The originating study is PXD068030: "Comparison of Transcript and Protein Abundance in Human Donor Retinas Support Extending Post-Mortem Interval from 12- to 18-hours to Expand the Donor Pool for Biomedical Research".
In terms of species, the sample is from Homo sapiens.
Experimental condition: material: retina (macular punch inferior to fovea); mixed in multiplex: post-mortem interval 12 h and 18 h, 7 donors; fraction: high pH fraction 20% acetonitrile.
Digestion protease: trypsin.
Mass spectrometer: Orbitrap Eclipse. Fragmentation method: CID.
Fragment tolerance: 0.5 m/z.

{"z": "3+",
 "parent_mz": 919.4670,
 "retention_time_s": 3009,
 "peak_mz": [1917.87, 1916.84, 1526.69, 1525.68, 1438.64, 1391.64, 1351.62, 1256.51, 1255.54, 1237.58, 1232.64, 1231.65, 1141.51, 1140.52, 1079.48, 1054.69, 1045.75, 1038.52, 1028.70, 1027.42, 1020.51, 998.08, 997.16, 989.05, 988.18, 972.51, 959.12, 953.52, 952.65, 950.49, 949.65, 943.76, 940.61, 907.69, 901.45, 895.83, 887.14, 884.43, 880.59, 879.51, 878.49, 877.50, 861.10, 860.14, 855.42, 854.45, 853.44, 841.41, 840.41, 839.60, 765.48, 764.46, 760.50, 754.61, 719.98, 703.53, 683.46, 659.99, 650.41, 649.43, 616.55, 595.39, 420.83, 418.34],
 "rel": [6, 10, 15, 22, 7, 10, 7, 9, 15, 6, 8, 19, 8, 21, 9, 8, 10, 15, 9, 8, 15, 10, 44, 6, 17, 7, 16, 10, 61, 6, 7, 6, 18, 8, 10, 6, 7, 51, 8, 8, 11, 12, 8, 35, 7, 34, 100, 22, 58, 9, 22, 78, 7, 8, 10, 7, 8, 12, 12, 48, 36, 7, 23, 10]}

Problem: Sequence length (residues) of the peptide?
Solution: Number of residues: 20.

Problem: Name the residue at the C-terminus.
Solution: Lysine (K)

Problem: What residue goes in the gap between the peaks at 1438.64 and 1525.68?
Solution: With a residue mass of 87.03, serine (S) matches the gap of 87.04.

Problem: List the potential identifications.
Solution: (tmtpro)-SSC(cam)TLPEGTNSSPQEIDPTK(tmtpro) [very strong, 99%]

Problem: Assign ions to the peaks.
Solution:
- b5+, 853.44
- y4+, 764.46
- y15++, 952.65
- y3+, 649.43
- b16++, 997.16
- y8++, 616.55
- b5+ isotope, 854.45
- b12+, 1525.68
- y4+ isotope, 765.48
- y8+, 1231.65
- b15++, 940.61
- b16-H2O++, 988.18
- b12+ isotope, 1526.69
- y3+ isotope, 650.41
- y5+, 877.50
- y9++, 659.99
- b17-H2O++, 1045.75
- b11++, 719.98
- b7+, 1079.48
- y13++, 839.60
- y8+ isotope, 1232.64
- b17++, 1054.69
- y10++, 703.53
- b11+, 1438.64
- y11++, 760.50
- b10+, 1351.62
- b6+, 950.49
- b9+, 1237.58

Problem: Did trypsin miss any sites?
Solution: None.

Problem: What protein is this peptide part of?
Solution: Transmembrane 9 superfamily member 4 (TM9SF4, Q92544), residues 225 to 244.